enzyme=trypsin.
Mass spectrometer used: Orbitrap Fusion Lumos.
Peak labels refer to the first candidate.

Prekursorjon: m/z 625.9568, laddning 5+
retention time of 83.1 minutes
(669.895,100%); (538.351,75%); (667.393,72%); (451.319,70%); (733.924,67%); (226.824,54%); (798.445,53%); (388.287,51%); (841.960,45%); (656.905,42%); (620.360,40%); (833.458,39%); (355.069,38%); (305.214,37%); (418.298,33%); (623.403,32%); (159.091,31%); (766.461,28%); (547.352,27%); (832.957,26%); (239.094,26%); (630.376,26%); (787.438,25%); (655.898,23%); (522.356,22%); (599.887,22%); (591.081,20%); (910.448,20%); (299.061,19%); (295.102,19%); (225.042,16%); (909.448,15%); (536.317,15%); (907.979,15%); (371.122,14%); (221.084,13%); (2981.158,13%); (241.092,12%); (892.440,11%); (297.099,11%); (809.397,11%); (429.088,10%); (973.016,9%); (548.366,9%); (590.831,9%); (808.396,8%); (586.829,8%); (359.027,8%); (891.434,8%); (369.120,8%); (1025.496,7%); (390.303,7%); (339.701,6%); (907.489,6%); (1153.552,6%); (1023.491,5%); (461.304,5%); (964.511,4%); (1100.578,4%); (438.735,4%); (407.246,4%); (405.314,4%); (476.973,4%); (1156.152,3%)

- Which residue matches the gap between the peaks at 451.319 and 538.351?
  The distance between the peaks is 87.032, which fits the residue mass of serine (S), 87.032.

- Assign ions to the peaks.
  451.319 is y1 | 538.351 is y2 | 667.393 is y3 | 766.461 is y4 | 599.887 is y5++ | 656.905 is y6++ | 418.298 is b1 | 630.376 is b3 | 536.317 is b6++ | 620.360 is b8++ | 669.895 is b9++ | 733.924 is b10++ | 798.445 is b11++ | 841.960 is b12++ | 907.489 is b13++ | 964.511 is b14++ | 787.438 is b15+++ | 832.957 is b12-H2O++ | 390.303 is a1 | 547.352 is int(NK(tmtpro)) | 159.091 is Imm-W | 305.214 is intact tag | 833.458 is b12-H2O++ 13C

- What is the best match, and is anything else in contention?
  {"(tmtpro)-LPDWVRPAVQESMNK(tmtpro)VESK(tmtpro)": "secure"}

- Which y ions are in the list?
  y1, y2, y3, y4, y5 and y6.

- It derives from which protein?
  Pyruvate, phosphate dikinase (ppdK, Q6MNT6), residues 77 to 95.

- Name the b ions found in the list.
  b1, b3, b6, b8, b9, b10, b11, b12, b13, b14 and b15.